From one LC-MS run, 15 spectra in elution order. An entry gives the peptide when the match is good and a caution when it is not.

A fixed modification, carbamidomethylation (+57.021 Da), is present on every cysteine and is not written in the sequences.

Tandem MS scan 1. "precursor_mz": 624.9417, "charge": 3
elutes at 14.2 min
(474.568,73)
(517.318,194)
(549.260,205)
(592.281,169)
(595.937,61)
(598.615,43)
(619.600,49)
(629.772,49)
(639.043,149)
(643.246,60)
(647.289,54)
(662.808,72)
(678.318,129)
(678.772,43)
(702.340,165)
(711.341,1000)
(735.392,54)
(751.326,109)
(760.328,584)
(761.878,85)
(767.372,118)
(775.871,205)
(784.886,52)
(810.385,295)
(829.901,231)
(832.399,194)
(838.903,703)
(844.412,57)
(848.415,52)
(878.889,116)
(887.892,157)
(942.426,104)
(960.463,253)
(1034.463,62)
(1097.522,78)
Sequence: SHSS(+79.97)PSLHQDEAPTTAK
Confidence in the match: toss-up
Next best: SHS(+79.97)SPSLHQDEAPTTAK, long shot; S(+79.97)HSSPSLHQDEAPTTAK, long shot; SHSSPS(+79.97)LHQDEAPTTAK, long shot
Taxon: Homo sapiens
Peak assignments (top candidate): 549.260 y10++, 592.281 precursor-H3PO4+++, 629.772 b12-H3PO4++, 643.246 b11++, 678.318 b7-H3PO4, 678.772 b12++, 775.871 y15-H3PO4++, 832.399 y8, 844.412 y16-H3PO4++, 960.463 y9, 1097.522 y10

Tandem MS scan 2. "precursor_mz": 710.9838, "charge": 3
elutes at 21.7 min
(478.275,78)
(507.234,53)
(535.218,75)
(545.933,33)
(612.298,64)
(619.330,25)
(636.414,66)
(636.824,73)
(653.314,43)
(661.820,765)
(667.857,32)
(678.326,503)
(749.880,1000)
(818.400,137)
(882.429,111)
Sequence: S(+79.97)EAGAHPEGMEGATRPGLQR
Confidence in the match: very likely
Calculated mass: 2129.9314 Da | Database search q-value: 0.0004 | Taxon: Homo sapiens
Peak assignments: 478.275 y9++, 535.218 b6-H3PO4, 612.298 y18+++, 636.824 y12++, 678.326 precursor-H3PO4+++, 818.400 y15++, 882.429 y17++

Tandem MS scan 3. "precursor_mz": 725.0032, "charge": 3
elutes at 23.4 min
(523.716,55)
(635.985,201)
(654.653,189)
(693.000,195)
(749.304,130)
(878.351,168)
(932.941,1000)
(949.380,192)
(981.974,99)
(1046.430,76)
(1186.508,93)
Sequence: LPPRQPTVAS(+79.97)PAESDEENR
Confidence in the match: likely
Next best: LPPRQPT(+79.97)VASPAESDEENR, long shot
Taxon: Homo sapiens
Peak assignments (top candidate): 523.716 y9++, 749.304 y6, 878.351 y7, 932.941 y17-H3PO4++, 949.380 y8, 1046.430 y9, 1186.508 y11-H3PO4

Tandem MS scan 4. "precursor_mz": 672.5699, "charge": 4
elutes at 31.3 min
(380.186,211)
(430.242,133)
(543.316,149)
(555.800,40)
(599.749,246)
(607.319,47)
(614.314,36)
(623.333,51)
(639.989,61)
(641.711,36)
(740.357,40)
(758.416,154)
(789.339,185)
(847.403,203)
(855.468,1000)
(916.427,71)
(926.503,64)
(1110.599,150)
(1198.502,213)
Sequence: S(+79.97)PSPPTQHTGQPPGQPSAPSQLSAPR
Confidence in the match: toss-up
Next best: SPS(+79.97)PPTQHTGQPPGQPSAPSQLSAPR, long shot; SPSPPTQHT(+79.97)GQPPGQPSAPSQLSAPR, long shot; SPSPPT(+79.97)QHTGQPPGQPSAPSQLSAPR, long shot
Taxon: Homo sapiens
Peak assignments (top candidate): 430.242 y4, 543.316 y5, 555.800 y11++, 599.749 b11++, 740.357 b15-H3PO4++, 758.416 y7, 789.339 b15++, 855.468 y8, 916.427 b19-H3PO4++, 926.503 y9, 1110.599 y11, 1198.502 b11

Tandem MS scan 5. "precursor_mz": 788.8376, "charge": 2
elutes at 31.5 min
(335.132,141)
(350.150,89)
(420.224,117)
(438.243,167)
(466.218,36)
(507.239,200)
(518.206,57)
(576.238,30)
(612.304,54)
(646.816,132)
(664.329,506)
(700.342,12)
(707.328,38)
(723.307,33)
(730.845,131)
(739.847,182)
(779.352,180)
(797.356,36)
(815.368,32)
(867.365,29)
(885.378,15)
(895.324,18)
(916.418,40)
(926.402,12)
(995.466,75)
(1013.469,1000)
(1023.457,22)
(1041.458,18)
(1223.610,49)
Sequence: EGS(+79.97)PIPHDPEFGSK
Confidence in the match: near certain
Calculated mass: 1575.6607 Da | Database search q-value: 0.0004 | Taxon: Homo sapiens
Peak assignments: 420.224 y4-H2O, 438.243 y4, 507.239 y9++, 576.238 internal PHDPE, 612.304 y11++, 646.816 y12-H3PO4++, 664.329 y6, 700.342 b7-H3PO4, 723.307 internal PHDPEF, 739.847 precursor-H3PO4++, 779.352 y7, 815.368 b8-H3PO4, 895.324 b8-H2O, 916.418 y8, 995.466 y9-H2O, 1013.469 y9, 1041.458 b10-H3PO4, 1223.610 y11

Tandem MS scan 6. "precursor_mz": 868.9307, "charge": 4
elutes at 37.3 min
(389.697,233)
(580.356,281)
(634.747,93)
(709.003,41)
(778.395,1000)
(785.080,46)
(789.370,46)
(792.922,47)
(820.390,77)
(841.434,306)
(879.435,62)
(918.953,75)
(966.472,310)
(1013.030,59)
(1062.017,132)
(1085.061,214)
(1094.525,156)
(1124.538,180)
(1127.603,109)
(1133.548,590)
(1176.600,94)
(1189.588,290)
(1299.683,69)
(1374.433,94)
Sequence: LLRQS(+79.97)PPLPGREEEPGLGDSGIQSTPGSGHAPR
Confidence in the match: very likely
Calculated mass: 3471.6896 Da | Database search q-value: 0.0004 | Taxon: Homo sapiens
Peak assignments: 389.697 y8++, 580.356 b5-H3PO4, 778.395 y8, 792.922 b14-H3PO4++, 879.435 y9, 918.953 b16++, 966.472 y10, 1094.525 y11, 1124.538 b21-H2O++, 1133.548 b21++, 1189.588 y12-H2O

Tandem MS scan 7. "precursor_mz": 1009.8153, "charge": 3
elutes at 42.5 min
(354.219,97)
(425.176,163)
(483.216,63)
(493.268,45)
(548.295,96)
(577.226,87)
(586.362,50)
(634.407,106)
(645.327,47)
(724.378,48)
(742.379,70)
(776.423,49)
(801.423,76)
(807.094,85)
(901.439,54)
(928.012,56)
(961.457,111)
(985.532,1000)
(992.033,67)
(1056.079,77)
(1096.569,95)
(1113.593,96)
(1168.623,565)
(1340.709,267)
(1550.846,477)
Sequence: (-17.03)-QTDPST(+79.97)PQQESSKPLGGIQPSSQTIQPK
Confidence in the match: long shot
Next best: (-17.03)-QTDPSTPQQES(+79.97)SKPLGGIQPSSQTIQPK, long shot; (-17.03)-QTDPS(+79.97)TPQQESSKPLGGIQPSSQTIQPK, long shot; (-17.03)-QTDPSTPQQESS(+79.97)KPLGGIQPSSQTIQPK, long shot
Peak assignments (top candidate): 483.216 internal PQQE, 493.268 y9++, 548.295 y10-H2O++, 586.362 y5, 985.532 y9, 1096.569 y10-NH3, 1113.593 y10, 1340.709 y13, 1550.846 y15

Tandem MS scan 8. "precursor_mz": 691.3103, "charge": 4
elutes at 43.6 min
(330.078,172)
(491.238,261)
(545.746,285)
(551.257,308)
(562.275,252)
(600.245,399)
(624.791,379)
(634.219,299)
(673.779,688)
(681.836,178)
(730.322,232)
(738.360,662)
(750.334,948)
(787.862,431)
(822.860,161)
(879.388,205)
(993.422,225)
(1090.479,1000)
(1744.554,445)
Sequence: ARPPS(+79.97)EHNTEFLNVPDQGMAGMQR
Confidence in the match: likely
Next best: ARPPSEHNT(+79.97)EFLNVPDQGMAGMQR, long shot
Taxon: Homo sapiens
Peak assignments (top candidate): 491.238 y4, 545.746 y10++, 551.257 b10-H3PO4++, 562.275 y5, 600.245 b10++, 624.791 b11-H3PO4++, 673.779 b11++, 730.322 b12++, 738.360 b13-H3PO4++, 750.334 y7, 993.422 y9, 1090.479 y10

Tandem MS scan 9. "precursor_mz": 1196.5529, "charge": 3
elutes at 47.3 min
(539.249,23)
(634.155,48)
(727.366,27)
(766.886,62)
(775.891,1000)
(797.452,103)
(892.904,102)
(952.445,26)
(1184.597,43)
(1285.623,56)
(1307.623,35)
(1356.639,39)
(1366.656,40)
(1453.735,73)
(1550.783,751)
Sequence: TSSVVEEHFQASVS(+79.97)PTEAAPPATGDQSPGLGTQPK
Confidence in the match: long shot
Next best: TSSVVEEHFQAS(+79.97)VSPTEAAPPATGDQSPGLGTQPK, long shot; TSS(+79.97)VVEEHFQASVSPTEAAPPATGDQSPGLGTQPK, long shot; TS(+79.97)SVVEEHFQASVSPTEAAPPATGDQSPGLGTQPK, long shot
Peak assignments (top candidate): 539.249 internal PPATGD, 727.366 y15++, 766.886 y16-H2O++, 775.891 y16++, 797.452 y8, 1184.597 y12, 1285.623 y13, 1453.735 y15, 1550.783 y16

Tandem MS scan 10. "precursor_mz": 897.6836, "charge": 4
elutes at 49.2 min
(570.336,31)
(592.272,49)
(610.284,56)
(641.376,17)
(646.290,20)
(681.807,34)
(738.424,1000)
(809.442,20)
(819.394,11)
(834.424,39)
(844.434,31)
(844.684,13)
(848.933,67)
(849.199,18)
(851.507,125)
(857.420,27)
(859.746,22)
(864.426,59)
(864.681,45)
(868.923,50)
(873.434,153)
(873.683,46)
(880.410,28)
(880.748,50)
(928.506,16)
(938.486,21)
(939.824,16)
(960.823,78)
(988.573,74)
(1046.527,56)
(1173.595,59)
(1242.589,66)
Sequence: SS(+79.97)PQLDPLRKSPTM(+15.99)EQAVQTAS(+79.97)AHLPAPAAVGR
Confidence in the match: long shot
Next best: S(+79.97)SPQLDPLRKSPTM(+15.99)EQAVQTAS(+79.97)AHLPAPAAVGR, long shot; SS(+79.97)PQLDPLRKSPTM(+15.99)EQAVQT(+79.97)ASAHLPAPAAVGR, long shot; SSPQLDPLRKS(+79.97)PTM(+15.99)EQAVQTAS(+79.97)AHLPAPAAVGR, long shot
Peak assignments (top candidate): 570.336 y6, 610.284 b6-H3PO4, 641.376 y7, 738.424 y8, 848.933 y17++, 851.507 y9, 928.506 y19-H3PO4++, 960.823 y27+++, 988.573 y10, 1046.527 b19-H3PO4++

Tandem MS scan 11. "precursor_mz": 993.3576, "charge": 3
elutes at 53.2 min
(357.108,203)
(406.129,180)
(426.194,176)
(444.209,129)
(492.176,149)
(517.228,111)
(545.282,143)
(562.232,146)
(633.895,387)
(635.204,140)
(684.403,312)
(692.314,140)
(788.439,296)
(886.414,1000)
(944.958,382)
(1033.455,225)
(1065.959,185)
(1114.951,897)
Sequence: DGDS(+79.97)YDPYDFSDTEEEM(+15.99)PQVHT(+79.97)PK
Confidence in the match: long shot
Next best: DGDSYDPYDFS(+79.97)DTEEEM(+15.99)PQVHT(+79.97)PK, long shot; DGDSYDPYDFSDT(+79.97)EEEM(+15.99)PQVHT(+79.97)PK, long shot; DGDSYDPY(+79.97)DFSDTEEEM(+15.99)PQVHT(+79.97)PK, long shot
Peak assignments (top candidate): 357.108 b4-H3PO4, 406.129 internal EEM(+15.99), 517.228 y8++, 562.232 y4, 635.204 b6-H3PO4, 788.439 y7-H3PO4, 886.414 y7, 1033.455 y8, 1114.951 y18-NH3++

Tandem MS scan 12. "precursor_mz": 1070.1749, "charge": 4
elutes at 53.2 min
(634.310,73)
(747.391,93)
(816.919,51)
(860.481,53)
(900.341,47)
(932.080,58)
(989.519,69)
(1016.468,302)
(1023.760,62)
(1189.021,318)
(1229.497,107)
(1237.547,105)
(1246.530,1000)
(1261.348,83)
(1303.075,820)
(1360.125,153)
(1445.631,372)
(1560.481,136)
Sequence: MESEGGADDS(+79.97)AEEGDLLDDDDNEDRGDDQLELIKDDEK
Confidence in the match: toss-up
Next best: MES(+79.97)EGGADDSAEEGDLLDDDDNEDRGDDQLELIKDDEK, toss-up
Taxon: Homo sapiens
Peak assignments (top candidate): 634.310 y5, 747.391 y6, 860.481 y7, 989.519 y8, 1016.468 y17++, 1189.021 y20++, 1237.547 y21-H2O++, 1246.530 y21++, 1303.075 y22++, 1445.631 y25++, 1560.481 b15

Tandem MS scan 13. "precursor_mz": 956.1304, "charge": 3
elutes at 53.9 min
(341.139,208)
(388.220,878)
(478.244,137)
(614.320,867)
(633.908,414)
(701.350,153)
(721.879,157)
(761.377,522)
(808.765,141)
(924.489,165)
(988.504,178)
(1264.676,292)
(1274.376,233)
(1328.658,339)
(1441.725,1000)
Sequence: KVVGS(+79.97)M(+15.99)PTAGSAGSVPENLNLFPEPGSK
Confidence in the match: long shot
Next best: KVVGSM(+15.99)PTAGSAGS(+79.97)VPENLNLFPEPGSK, long shot; KVVGSM(+15.99)PTAGS(+79.97)AGSVPENLNLFPEPGSK, long shot; KVVGSM(+15.99)PT(+79.97)AGSAGSVPENLNLFPEPGSK, long shot
Peak assignments (top candidate): 341.139 b6-NH3++, 388.220 y4, 614.320 y6, 761.377 y7, 988.504 y9, 1441.725 y13

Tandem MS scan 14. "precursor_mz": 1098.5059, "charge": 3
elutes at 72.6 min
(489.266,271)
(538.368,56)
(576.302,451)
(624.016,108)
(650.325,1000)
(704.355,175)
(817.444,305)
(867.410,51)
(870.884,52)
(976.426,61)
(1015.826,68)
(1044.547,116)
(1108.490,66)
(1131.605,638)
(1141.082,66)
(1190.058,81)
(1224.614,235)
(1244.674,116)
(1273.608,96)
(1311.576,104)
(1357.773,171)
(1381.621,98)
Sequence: HSVTAAT(+79.97)PPPS(+79.97)PTSGESGDLLSNLLQSPSSAK
Confidence in the match: long shot
Next best: HS(+79.97)VTAATPPPS(+79.97)PTSGESGDLLSNLLQSPSSAK, long shot; HSVT(+79.97)AATPPPS(+79.97)PTSGESGDLLSNLLQSPSSAK, long shot
Peak assignments (top candidate): 489.266 y5, 576.302 y6, 650.325 b7-H3PO4, 704.355 y7, 817.444 y8, 976.426 b20-H3PO4++, 1108.490 b11-H3PO4, 1131.605 y11, 1190.058 b24-H3PO4++, 1224.614 y25-H3PO4++, 1244.674 y12, 1273.608 y25++, 1357.773 y13

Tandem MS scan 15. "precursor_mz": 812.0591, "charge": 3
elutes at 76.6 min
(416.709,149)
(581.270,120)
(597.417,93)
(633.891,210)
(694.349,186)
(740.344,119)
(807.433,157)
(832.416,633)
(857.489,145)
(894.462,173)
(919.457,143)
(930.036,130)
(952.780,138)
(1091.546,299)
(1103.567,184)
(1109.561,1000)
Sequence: T(+79.97)PSLPAVDTSYINTSLIQDYR
Confidence in the match: toss-up
Next best: TPSLPAVDTS(+79.97)YINTSLIQDYR, long shot; TPS(+79.97)LPAVDTSYINTSLIQDYR, long shot; TPSLPAVDTSY(+79.97)INTSLIQDYR, long shot
Peak assignments (top candidate): 581.270 y4, 694.349 y5, 807.433 y6, 894.462 y7, 1091.546 y9-H2O, 1109.561 y9

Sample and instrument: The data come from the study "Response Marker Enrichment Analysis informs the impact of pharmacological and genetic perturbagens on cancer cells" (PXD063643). The sample analysed here came from Homo sapiens. This study builds and validates an enrichment method, Response Marker Enrichment Analysis, for inferring the effects of drugs on cancer cells from proteomics data. In this phosphoproteomics set, three acute myeloid leukaemia cell lines (P31/FUJ, MV4-11, HL-60) were treated with cytarabine for 2, 6 or 24 hours or left as controls, in triplicate, to build compound activity marker signatures. Cells lysed in urea buffer, digested with trypsin beads, desalted on C18 plus carbon tips, phosphopeptides enriched with TiO2; label-free LC-MS/MS on a Q Exactive. Experimental condition: strain: MV4-11; material: acute myeloid leukaemia cell line cells; health: acute myeloid leukaemia; treatment: cytarabine; dose: 2 µM; time: 6 h; extract: phosphopeptide enrichment (TiO2). Cleavage enzyme: trypsin. MS used: Q Exactive.